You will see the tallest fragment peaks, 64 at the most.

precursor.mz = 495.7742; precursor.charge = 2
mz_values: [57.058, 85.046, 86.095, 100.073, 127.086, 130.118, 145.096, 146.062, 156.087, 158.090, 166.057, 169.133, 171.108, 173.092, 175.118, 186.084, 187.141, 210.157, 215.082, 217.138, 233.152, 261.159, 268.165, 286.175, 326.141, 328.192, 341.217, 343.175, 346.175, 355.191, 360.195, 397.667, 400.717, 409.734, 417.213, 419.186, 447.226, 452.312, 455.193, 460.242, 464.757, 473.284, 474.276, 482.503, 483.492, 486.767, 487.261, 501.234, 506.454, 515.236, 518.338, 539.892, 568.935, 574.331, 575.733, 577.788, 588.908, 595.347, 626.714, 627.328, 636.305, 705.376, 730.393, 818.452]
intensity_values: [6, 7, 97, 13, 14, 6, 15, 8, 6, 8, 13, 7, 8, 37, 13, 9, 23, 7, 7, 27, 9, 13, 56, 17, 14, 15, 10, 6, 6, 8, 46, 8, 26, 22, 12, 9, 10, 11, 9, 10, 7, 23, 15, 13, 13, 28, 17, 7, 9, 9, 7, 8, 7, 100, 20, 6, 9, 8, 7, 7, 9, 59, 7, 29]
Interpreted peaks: 574.331 = y5, 86.095 = imm(L/I), 705.376 = y6, 268.165 = b3-H2O, 360.195 = y3, 173.092 = b2, 818.452 = y7, 486.767 = precursor-H2O^2, 473.284 = y4, 409.734 = y7^2, 286.175 = b3, 487.261 = precursor-NH3^2, 145.096 = a2, 175.118 = y1, 417.213 = b4, 447.226 = int TLMT, 158.090 = y1-NH3, 343.175 = y3-NH3
Proposed sequence: ATLMTLGQR (confidence 99%)
Elemental formula: C41H75N13O13S; Precursor mass error: +1.1 ppm; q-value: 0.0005; Source protein: DUF2267 domain-containing protein (HFX_1777, I3R5H2)

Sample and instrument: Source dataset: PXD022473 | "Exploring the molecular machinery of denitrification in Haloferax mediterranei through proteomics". The origin of the sample is Haloferax mediterranei ATCC 33500. Sample details: strain: R-4 (ATCC 33500); material: membrane fraction (detergent micelles); genotype: wild type; treatment: anaerobic with 50 mM nitrate (denitrifying); time: 6 days anaerobic incubation; medium: 20% salt water with 0.5% yeast extract; extract: Triton X-100 solubilised membrane proteins; method: reversed-phase peptide LC, positive ESI QTOF, Auto MS/MS. The proteins underwent trypsin digestion. The peptide ions were fragmented by CID.